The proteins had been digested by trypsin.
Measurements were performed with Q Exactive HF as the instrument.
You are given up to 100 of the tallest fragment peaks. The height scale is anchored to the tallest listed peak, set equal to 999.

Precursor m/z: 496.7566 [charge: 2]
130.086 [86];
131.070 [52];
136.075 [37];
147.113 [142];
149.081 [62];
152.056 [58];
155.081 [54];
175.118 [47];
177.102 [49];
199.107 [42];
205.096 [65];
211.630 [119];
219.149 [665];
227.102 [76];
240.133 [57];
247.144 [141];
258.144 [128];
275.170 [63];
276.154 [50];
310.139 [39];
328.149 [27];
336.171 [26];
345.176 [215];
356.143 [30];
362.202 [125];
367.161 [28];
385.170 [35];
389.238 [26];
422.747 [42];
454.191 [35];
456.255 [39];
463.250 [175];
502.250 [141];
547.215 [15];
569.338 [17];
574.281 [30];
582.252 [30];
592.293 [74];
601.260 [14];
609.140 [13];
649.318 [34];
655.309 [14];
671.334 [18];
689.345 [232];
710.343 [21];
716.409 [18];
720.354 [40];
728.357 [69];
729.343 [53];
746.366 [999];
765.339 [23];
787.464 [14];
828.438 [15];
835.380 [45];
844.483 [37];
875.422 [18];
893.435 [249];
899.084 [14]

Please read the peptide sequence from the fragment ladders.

A neutral mass of 991.499 Da follows from the precursor at m/z 496.7566 with charge 2+.

The y series goes from the C-terminus, and its starting value is water plus a proton (19.018):
y1 147.113: +128.095 = K
y2 275.170: +128.057 = Q
y3 362.202: +87.032 = S
y4 463.250: +101.048 = T
y5 592.293: +129.043 = E
y6 689.345: +97.052 = P
y7 746.366: +57.021 = G
y8 893.435: +147.069 = F
The last y ion falls 99.07 short of MH+, which corresponds to V

The matching sequence is VFGPETSQK, which has a calculated mass of 991.497 Da.

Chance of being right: 99%
Assigned peaks: y1-17 at 130.086, y1 at 147.113, internal-GP at 155.081, internal-FG-28 at 177.102, internal-PE-28 at 199.107, internal-FG at 205.096, a2 at 219.149, internal-PE at 227.102, b2 at 247.144, y2-17 at 258.144, y2 at 275.170, internal-PET-18 at 310.139, internal-PET at 328.149, y6-18(2+) at 336.171, y6(2+) at 345.176, y3 at 362.202, internal-GPET at 385.170, y4 at 463.250, y5-18 at 574.281, y5 at 592.293, y6-18 at 671.334, y6 at 689.345, y7-18 at 728.357, y7-17 at 729.343, y7 at 746.366, y8-18 at 875.422, y8 at 893.435